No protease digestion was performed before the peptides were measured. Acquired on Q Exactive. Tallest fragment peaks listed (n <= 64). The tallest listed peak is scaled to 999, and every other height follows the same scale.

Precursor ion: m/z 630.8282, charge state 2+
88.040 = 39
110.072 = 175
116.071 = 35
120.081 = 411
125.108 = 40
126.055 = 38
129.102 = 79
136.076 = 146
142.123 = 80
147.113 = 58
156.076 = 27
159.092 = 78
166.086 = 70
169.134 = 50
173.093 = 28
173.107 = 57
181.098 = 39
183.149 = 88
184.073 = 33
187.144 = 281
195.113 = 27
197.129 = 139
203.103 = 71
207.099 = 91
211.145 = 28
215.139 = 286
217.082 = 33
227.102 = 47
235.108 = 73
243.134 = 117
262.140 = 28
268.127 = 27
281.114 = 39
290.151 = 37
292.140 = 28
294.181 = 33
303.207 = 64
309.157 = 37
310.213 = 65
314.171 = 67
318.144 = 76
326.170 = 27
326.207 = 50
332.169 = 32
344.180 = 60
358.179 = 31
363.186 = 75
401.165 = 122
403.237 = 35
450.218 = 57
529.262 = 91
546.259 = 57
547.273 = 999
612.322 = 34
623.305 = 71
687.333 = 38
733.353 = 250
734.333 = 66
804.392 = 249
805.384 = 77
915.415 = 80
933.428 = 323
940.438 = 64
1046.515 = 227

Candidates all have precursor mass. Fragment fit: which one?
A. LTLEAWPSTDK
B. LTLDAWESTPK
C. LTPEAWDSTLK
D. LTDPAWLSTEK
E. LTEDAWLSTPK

A
b and y ions with a match: 10 for A, 4 for B, 3 for C, 3 for D and 4 for E.

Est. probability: 99%
Identified fragments: 547.273 -> y5; 933.428 -> y8; 215.139 -> b2; 187.144 -> a2; 733.353 -> y6; 804.392 -> y7; 1046.515 -> y9; 197.129 -> b2-H2O; 401.165 -> PSTD internal; 243.134 -> LE internal; 529.262 -> y5-H2O; 915.415 -> y8-H2O; 129.102 -> y1-H2O; 159.092 -> immonium W; 363.186 -> y3; 314.171 -> LEA internal; 310.213 -> b3-H2O; 344.180 -> TLE internal; 147.113 -> y1; 450.218 -> y4; 88.040 -> immonium D; 217.082 -> TD internal; 358.179 -> y6-H2O^2; 262.140 -> y2; 326.170 -> TLE-H2O internal